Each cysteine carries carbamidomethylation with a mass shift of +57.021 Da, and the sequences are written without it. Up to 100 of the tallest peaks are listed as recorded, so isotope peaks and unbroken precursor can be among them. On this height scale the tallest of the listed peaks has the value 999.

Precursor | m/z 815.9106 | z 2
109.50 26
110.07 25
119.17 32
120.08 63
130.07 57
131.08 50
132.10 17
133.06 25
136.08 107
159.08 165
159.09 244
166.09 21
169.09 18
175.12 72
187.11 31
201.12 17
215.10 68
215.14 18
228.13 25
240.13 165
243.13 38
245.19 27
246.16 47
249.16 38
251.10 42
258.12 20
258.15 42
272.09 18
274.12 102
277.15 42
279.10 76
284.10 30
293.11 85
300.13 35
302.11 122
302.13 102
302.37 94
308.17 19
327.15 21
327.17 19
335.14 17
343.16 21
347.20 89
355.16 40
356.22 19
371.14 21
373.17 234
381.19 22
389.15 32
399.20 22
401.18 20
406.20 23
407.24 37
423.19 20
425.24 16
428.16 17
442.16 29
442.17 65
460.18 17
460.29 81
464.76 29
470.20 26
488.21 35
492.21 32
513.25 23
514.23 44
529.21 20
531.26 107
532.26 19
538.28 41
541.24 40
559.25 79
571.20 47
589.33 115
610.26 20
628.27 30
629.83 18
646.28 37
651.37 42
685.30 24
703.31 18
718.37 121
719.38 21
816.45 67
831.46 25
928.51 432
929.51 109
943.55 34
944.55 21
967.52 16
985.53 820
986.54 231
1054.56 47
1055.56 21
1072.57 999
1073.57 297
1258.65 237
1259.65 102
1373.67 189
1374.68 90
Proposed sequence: ASVDWSGPIEELTAR
ID confidence: 99%
Molecular formula: C71H111N19O25 | Explained intensity: 78% | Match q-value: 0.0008 | Observed mass: 1629.807 Da | Order not shown by the fragments: A1-S2
What each peak is:
131.08  a2
159.08  b2
159.09  immonium W
175.12  y1
187.11  SV internal
215.10  VD internal
215.14  LT internal
240.13  b3-H2O
243.13  IE internal
246.16  y2
258.15  b3
274.12  WS internal
302.11  DW internal
302.13  SVD internal
347.20  y3
355.16  b4-H2O
371.14  DWS-H2O internal
373.17  b4
389.15  DWS internal
401.18  VDW internal
460.29  y4
464.76  y8(2+)
488.21  SVDW internal
531.26  a5
532.26  a5 iso1
541.24  b5-H2O
559.25  b5
589.33  y5
628.27  b6-H2O
629.83  y11(2+)
646.28  b6
685.30  b7-H2O
703.31  b7
718.37  y6
719.38  y6 iso1
831.46  y7
928.51  y8
929.51  y8 iso1
967.52  y9-H2O
985.53  y9
986.54  y9 iso1
1054.56  y10-H2O
1055.56  y10-H2O iso1
1072.57  y10
1073.57  y10 iso1
1258.65  y11
1259.65  y11 iso1
1373.67  y12
1374.68  y12 iso1

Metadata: Organism(s): Legionella pneumophila. The protease here was trypsin. Instrument: Q Exactive; fragmentation: HCD.